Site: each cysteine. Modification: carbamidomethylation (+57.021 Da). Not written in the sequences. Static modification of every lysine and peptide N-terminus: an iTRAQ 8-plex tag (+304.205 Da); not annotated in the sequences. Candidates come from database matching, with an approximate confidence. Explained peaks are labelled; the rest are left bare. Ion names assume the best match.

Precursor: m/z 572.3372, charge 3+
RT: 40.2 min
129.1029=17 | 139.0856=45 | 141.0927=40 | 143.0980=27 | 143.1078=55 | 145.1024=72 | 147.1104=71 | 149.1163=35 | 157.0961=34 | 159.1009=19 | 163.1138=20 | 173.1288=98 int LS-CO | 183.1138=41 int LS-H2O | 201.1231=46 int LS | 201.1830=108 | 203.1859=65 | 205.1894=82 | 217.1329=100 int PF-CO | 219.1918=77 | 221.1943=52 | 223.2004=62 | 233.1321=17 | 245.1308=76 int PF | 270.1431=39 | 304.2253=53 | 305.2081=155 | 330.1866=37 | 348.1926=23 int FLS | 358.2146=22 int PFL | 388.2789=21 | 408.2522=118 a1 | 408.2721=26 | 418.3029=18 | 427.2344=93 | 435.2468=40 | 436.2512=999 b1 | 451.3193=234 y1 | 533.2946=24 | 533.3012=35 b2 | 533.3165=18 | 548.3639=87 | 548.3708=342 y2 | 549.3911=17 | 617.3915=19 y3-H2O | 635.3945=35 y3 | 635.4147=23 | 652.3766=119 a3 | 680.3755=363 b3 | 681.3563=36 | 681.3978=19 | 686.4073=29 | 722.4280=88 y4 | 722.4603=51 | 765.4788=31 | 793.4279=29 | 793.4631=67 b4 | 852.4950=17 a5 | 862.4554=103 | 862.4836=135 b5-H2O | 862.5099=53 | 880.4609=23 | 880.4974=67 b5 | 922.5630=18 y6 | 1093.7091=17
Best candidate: MPFLSISSPK - very strong
Formula: C65[13C]14H131N17[15N]2O20S
Monoisotopic mass: 1713.9949 Da
Mass error: -3.0 ppm
Intensity explained: 61%
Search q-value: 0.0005
Observed mass: 1713.990 Da
Order not fixed by the main ion series: none

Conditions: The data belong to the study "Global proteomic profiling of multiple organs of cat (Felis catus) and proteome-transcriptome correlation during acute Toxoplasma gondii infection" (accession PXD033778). Sample species: Felis catus. Sample details: time: 7 days post-infection. Proteins were subjected to digestion with trypsin. The instrument in this experiment was TripleTOF 5600.